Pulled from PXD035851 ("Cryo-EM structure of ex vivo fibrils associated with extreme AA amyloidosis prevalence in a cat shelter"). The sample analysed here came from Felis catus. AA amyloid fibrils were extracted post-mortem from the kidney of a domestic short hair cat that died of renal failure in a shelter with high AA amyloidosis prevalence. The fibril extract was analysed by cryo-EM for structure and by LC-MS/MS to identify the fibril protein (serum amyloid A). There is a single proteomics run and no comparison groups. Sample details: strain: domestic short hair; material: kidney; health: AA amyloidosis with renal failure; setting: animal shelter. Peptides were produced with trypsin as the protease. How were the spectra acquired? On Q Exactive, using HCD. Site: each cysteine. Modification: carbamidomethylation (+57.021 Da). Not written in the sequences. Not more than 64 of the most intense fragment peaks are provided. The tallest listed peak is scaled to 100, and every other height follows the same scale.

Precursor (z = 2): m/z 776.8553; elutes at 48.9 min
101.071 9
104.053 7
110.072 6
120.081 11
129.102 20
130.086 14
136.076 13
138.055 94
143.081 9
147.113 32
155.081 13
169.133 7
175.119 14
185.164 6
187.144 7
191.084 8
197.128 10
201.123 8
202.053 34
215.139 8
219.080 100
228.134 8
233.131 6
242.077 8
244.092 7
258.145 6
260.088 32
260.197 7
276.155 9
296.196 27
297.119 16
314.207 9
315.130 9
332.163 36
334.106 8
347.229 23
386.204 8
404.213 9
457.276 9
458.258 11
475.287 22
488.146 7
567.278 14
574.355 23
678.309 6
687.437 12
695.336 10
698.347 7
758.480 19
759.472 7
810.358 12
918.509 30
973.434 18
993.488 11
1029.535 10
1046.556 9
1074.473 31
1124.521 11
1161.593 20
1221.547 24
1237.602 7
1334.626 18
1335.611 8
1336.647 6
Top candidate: AM[Oxidation]LFTYDQYQEK [0.99]
Mods: oxidation on M2
Elemental formula: C70H101N15O23S
Precursor mass error: +2.9 ppm
Explained intensity: 42%
Bonds covered: 10 of 11
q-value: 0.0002
Measured neutral mass: 1551.696 Da
Order not fixed by the main ion series: A1-M2
Fragment ions: 101.071 -> immonium Q; 104.053 -> immonium M; 120.081 -> immonium F; 129.102 -> y_1-18; 130.086 -> y_1-17; 136.076 -> immonium Y; 147.113 -> y_1; 155.081 -> b_2-64; 191.084 -> a_2; 219.080 -> b_2; 258.145 -> y_2-18; 276.155 -> y_2; 332.163 -> b_3; 386.204 -> y_3-18; 404.213 -> y_3; 567.278 -> y_4; 678.309 -> y_5-17; 695.336 -> y_5; 810.358 -> y_6; 973.434 -> y_7; 1074.473 -> y_8; 1221.547 -> y_9; 1334.626 -> y_10